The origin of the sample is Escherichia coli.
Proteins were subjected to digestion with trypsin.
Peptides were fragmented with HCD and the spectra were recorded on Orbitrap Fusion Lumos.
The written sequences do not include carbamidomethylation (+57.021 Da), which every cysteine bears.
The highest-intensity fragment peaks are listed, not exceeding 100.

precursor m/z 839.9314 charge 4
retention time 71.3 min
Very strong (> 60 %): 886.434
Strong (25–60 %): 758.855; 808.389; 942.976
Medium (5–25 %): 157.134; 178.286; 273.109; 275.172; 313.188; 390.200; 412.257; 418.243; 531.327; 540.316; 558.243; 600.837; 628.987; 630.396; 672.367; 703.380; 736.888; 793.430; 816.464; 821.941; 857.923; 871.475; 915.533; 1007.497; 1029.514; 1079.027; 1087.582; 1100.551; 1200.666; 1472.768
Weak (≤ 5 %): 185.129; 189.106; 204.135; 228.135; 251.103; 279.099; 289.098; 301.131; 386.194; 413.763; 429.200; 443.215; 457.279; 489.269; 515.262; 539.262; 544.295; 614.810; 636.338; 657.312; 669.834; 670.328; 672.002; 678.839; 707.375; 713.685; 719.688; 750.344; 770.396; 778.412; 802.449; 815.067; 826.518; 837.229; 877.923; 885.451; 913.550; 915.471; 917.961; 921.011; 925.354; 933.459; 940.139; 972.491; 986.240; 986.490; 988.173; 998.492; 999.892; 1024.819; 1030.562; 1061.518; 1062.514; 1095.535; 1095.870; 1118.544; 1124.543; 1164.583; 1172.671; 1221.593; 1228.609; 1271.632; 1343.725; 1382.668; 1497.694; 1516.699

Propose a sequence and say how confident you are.
IAQVQYLVDGLE[Methyl]EIGVVCQQAGGHAAFVDAGK
Est. probability: 90%

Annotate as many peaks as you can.
a2 at 157.134, b2 at 185.129, y2 at 204.135, QV internal at 228.135, E[Methyl]E internal at 273.109, y3 at 275.172, CQ internal at 289.098, b3 at 313.188, LE[Methyl]E internal at 386.194, y4 at 390.200, b4 at 412.257, DGLE[Methyl] internal at 429.200, GLE[Methyl]E internal at 443.215, y5 at 489.269, y11++ at 515.262, y16+++ at 539.262, b5 at 540.316, y13++ at 614.810, y19+++ at 628.987, y6 at 636.338, y14-H2O++ at 669.834, y14-NH3++ at 670.328, y20+++ at 672.002, y14++ at 678.839, b6 at 703.380, y7 at 707.375, y21+++ at 719.688, y15-NH3++ at 750.344, y15++ at 758.855, y8 at 778.412, y16++ at 808.389, b7 at 816.464, y17++ at 857.923, y18-NH3++ at 877.923, y26+++ at 885.451, y18++ at 886.434, y9 at 915.471, b8 at 915.533, y19++ at 942.976, y10 at 972.491, y20-H2O++ at 998.492, y20++ at 1007.497, y11 at 1029.514, b9 at 1030.562, y21++ at 1079.027, b10 at 1087.582, y12 at 1100.551, a11 at 1172.671, b11 at 1200.666, y24++ at 1221.593, y13 at 1228.609, b12 at 1343.725, b13 at 1472.768, y15 at 1516.699

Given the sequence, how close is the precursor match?
Theory gives m/z 839.9290; the error is then +2.8 ppm.